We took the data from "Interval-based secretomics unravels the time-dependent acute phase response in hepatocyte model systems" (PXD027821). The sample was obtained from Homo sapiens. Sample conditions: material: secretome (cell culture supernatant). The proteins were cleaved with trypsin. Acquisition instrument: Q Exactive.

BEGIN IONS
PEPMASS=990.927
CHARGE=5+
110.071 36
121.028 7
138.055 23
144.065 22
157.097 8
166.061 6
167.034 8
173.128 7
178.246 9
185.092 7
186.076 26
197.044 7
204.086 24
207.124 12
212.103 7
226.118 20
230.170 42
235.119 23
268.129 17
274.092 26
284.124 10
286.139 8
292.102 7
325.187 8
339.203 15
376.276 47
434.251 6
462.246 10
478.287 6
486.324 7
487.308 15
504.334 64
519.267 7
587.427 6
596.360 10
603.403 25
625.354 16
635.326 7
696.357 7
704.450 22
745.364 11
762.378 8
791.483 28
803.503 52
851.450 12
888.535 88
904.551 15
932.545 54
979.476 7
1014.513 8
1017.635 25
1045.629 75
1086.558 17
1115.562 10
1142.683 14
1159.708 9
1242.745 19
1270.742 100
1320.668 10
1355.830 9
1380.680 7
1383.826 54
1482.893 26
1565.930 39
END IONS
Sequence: no reliable match